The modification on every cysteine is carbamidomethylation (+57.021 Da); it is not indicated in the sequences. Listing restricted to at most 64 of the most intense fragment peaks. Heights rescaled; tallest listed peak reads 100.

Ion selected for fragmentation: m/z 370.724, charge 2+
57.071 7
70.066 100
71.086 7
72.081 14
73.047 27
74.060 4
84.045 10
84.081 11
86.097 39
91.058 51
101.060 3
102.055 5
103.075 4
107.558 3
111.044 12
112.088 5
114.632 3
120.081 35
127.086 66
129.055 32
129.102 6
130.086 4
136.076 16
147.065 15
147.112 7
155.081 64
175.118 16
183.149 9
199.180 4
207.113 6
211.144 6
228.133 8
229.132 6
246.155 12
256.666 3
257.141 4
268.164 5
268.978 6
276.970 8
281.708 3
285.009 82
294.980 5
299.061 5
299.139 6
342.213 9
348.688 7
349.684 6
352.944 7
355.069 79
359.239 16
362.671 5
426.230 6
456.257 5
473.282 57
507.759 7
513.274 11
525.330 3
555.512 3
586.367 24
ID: GPLNIAR
Confidence: confident, 99%
Formula: C32H57N11O9
Calculated monoisotopic mass: 739.4341 Da
Share of listed intensity explained: 45%
Backbone bonds with an ion: 6 of 6
Taxon: Bacillus atrophaeus
Precursor neutral mass: 739.433 Da
Order not shown by the fragments: none
Peak annotations: Imm-P 70.066, Imm-L/I 86.097, Imm-R-NH3 112.088, a2 127.086, b2 155.081, y1 175.118, int PL-CO 183.149, int PL 211.144, int LN 228.133, y2-NH3 229.132, y2 246.155, b3 268.164, y6^2+ 342.213, y3 359.239, y4-NH3 456.257, y4 473.282, y5 586.367

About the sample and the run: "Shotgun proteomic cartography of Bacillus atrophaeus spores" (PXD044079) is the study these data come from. Species: Bacillus atrophaeus ATCC 9372. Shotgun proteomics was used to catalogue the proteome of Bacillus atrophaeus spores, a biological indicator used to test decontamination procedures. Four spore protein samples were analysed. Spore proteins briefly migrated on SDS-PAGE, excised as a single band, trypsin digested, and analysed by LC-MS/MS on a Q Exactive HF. The digesting enzyme was trypsin. Source instrument: Q Exactive HF.